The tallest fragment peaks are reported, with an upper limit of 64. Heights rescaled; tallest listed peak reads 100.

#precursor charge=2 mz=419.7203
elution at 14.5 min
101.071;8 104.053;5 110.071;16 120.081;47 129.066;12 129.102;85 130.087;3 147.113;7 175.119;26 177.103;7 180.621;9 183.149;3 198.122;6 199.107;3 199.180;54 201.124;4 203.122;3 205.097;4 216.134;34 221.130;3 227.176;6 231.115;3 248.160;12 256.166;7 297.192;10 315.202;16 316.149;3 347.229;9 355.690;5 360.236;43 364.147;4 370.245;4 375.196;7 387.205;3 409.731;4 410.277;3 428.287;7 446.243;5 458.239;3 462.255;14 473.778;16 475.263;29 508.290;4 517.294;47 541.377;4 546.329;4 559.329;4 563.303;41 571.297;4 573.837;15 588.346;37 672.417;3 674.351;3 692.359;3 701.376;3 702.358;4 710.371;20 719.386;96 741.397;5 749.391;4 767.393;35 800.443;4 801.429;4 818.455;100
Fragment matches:
a2 101.07
imm. F 120.08
b2 129.07
y1-H2O 129.10
y1-NH3 130.09
y1 147.11
y2 248.16
internal TDV 316.15
y3 347.23
y6^2 355.69
internal FTD 364.15
y7-H2O^2 375.20
y4 462.26
y5 563.30
y6-H2O 692.36
y6 710.37
y7 767.39
Candidate: AGFTDVTK
How sure: confident
Calculated monoisotopic mass: 837.4232 Da | Error: +3.4 ppm | Explained intensity: 32% | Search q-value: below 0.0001 | From protein: D-alanine--D-alanine ligase (ddl, B2UPW3) | Organism: Akkermansia muciniphila | Measured neutral mass: 837.426 Da | Stretches of unproven order: none
Another precursor seems to contribute: LISKVMLDGKR/3 at m/z 420.59, with y1 175.12, b2 227.18, y3 360.24, y4 475.26, y5 588.35, y6 719.39, y7 818.46

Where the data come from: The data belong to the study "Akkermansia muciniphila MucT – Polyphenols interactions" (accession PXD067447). Taxonomy: Akkermansia muciniphila ATCC BAA-835. Experimental condition: strain: MucT (ATCC BAA-835); material: cells; medium: basal medium; treatment: vehicle control; time: 12 h. Proteins were digested with trypsin. Fragmentation: HCD; instrument: Orbitrap Exploris 480.